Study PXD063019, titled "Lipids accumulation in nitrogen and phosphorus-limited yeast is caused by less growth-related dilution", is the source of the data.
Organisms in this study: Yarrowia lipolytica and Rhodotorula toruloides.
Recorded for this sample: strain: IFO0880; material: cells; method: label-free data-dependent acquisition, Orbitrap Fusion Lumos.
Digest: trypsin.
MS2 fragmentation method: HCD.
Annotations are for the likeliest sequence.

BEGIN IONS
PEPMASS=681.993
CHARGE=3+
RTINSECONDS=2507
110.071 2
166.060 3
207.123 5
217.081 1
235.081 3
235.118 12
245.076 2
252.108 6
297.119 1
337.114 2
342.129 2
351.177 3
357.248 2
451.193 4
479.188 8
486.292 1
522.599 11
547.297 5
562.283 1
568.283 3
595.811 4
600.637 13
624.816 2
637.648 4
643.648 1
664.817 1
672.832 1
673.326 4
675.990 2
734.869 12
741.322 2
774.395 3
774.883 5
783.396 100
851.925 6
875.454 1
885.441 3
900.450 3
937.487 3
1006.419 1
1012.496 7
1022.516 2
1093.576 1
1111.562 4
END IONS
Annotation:
783.396	y14^2+
600.637	y16^3+
734.869	y13^2+
235.118	internal-PH
479.188	b4
851.925	y15^2+
547.297	y10^2+
207.123	internal-PH-28
774.883	y14-17^2+
451.193	a4
595.811	y11-18^2+
900.450	y16^2+
568.283	y15^3+
774.395	y14-18^2+
937.487	y9
675.990	parent-18^3+
245.076	b2
110.071	immonium H
741.322	b13^2+
342.129	b3
217.081	a2
643.648	y17^3+
Assignment: DEPHPPYDRPGYGPPPPR - probable, 90%
Modifications: none; Backbone bonds with an ion: 8 of 17; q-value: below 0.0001; Cleavage: one end was not made by the enzyme; Order not fixed by the main ion series: P6-D8, P10-G13, P14-R18